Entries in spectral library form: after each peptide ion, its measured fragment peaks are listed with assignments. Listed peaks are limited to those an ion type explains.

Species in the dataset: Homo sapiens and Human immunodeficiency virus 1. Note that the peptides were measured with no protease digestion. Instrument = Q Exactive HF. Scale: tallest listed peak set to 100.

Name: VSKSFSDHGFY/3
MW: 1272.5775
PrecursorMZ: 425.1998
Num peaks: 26
110.071 39 imm H
120.081 66 imm F
136.076 100 imm Y
159.113 10 a2
177.102 7 GF-CO internal
182.081 51 y1
187.108 8 b2
195.088 8 HG internal
198.124 12 SK-H2O internal
205.097 5 GF internal
216.135 44 SK internal
285.156 6 SKS-H2O internal
303.167 7 SKS internal
329.150 8 y2
523.230 10 y4
638.258 5 y5
725.290 16 y6
751.367 5 b7
872.359 13 y7
917.448 6 a9
941.380 9 y8-H2O
945.446 24 b9
959.390 57 y8
1087.488 8 y9
1156.505 5 y10-H2O
1174.517 28 y10
Assignment confidence: 0.99

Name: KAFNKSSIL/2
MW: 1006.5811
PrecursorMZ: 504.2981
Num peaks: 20
84.081 100 imm K-NH3
86.097 62 imm L/I
101.107 6 a1
120.081 9 imm F
132.102 13 y1
183.113 7 b2-NH3
200.139 10 b2
245.186 5 y2
347.208 4 b3
429.745 5 b8-H2O++
430.236 3 b8-NH3++
438.750 5 b8++
444.223 5 b4-NH3
461.250 3 b4
589.345 5 b5
661.388 3 y6
763.403 7 b7
808.455 6 y7
879.492 10 y8
1007.587 76 parent
Assignment confidence: 0.99

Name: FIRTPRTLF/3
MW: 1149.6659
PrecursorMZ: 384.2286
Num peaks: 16
86.097 20 imm L/I
120.081 100 imm F
166.086 26 y1
233.165 7 a2
536.319 1 y4
633.372 3 y5
734.419 1 y6
771.461 7 b6
844.514 15 a7
854.499 2 b7-H2O
872.509 14 b7
890.519 6 y7
957.598 34 a8
967.584 2 b8-H2O
985.593 13 b8
1003.604 19 y8
Assignment confidence: 0.99